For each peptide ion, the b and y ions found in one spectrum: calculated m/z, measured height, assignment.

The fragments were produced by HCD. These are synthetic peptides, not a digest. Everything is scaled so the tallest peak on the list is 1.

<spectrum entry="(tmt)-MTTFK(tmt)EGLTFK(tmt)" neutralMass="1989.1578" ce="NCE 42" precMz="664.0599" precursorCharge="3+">
<x>361.211 376.276 462.258 523.344 534.320 563.306 598.841 624.392 627.352 640.903 683.894 710.374 714.437 734.418 737.476 764.961 794.497 807.952 815.484 923.540 1196.675 1253.696</x>
<y>0.86 1.00 0.47 0.66 0.23 0.45 0.27 0.63 0.39 0.12 0.25 0.29 0.14 0.18 0.15 0.16 0.58 0.05 0.18 0.34 0.04 0.05</y>
<ion>"b1" "y1" "b2" "y2" "b5 2+" "b3" "b6 2+" "y3" "b7 2+" "y7 2+" "b8 2+" "b4" "y8 2+" "b9 2+" "y4" "y9 2+" "y5" "b10 2+" "y10 2+" "y6" "b6" "b7"</ion>
</spectrum>

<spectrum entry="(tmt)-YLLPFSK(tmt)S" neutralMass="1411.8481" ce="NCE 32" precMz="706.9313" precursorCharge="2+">
<x>393.234 397.734 463.308 506.318 550.340 619.402 654.410 697.408 794.461 863.523 907.545 950.555 1020.629</x>
<y>0.33 0.01 0.04 0.53 0.09 0.77 0.16 0.06 1.00 0.03 0.20 0.01 0.14</y>
<ion>"b1" "y5 2+" "y2" "b2" "y3" "b3" "b7 2+" "y4" "y5" "b5" "y6" "b6" "y7"</ion>
</spectrum>

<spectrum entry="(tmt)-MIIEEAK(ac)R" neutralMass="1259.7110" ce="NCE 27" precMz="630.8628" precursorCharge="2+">
<x>175.119 361.211 416.262 474.295 545.304 587.379 674.347 716.421 787.431 845.464 900.515 916.501 1086.607</x>
<y>1.00 0.96 0.61 0.69 0.45 0.36 0.27 0.48 0.60 0.67 0.78 0.43 0.34</y>
<ion>"y1" "b1" "y3" "b2" "y4" "b3" "y5" "b4" "y6" "b5" "y7" "b6" "b7"</ion>
</spectrum>